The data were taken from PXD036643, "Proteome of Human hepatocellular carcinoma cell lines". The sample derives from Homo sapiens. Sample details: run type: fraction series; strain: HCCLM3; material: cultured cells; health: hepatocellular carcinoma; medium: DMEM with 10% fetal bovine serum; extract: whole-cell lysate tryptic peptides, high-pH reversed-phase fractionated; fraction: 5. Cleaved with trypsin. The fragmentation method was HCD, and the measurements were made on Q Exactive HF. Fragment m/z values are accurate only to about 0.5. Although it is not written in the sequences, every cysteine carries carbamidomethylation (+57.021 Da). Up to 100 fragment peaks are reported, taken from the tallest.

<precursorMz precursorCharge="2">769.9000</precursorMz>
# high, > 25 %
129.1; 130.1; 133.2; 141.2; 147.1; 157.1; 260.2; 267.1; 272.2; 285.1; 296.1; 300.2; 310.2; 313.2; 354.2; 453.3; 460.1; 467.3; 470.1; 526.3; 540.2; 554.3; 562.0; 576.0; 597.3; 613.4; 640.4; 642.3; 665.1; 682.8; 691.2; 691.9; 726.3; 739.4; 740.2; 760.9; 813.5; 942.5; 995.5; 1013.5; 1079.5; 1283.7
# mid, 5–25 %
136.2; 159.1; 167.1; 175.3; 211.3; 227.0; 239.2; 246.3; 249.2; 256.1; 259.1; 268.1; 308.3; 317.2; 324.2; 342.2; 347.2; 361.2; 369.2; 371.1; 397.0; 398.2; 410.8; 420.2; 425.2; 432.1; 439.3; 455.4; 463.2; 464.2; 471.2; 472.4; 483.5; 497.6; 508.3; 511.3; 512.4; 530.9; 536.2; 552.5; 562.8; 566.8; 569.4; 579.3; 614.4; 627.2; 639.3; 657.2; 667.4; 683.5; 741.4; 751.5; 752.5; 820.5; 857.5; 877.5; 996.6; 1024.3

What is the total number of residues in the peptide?
The peptide is 14 residues long.

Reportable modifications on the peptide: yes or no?
No, there is none to report.

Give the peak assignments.
m/z 129.1: a(2)+
m/z 147.1: y(1)+
m/z 157.1: b(2)+
m/z 256.1: b(3)+
m/z 260.2: y(2)+
m/z 313.2: b(4)+
m/z 460.1: b(5)+
m/z 508.3: y(4)-H2O+
m/z 526.3: y(4)+
m/z 540.2: y(9)++
m/z 569.4: a(6)+
m/z 579.3: b(6)-H2O+
m/z 597.3: b(6)+
m/z 613.4: y(5)+
m/z 614.4: y(5)+ M+1
m/z 642.3: y(11)++
m/z 691.9: y(12)++
m/z 726.3: b(7)+ or y(6)+
m/z 760.9: precursor-H2O++
m/z 813.5: y(7)+
m/z 942.5: y(8)+
m/z 995.5: b(10)-H2O+
m/z 996.6: b(10)-H2O+ M+1
m/z 1013.5: b(10)+
m/z 1079.5: y(9)+
m/z 1283.7: y(11)+

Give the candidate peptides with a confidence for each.
GVVGFHESLSHELK
How sure: 99%

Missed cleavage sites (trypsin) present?
None were missed.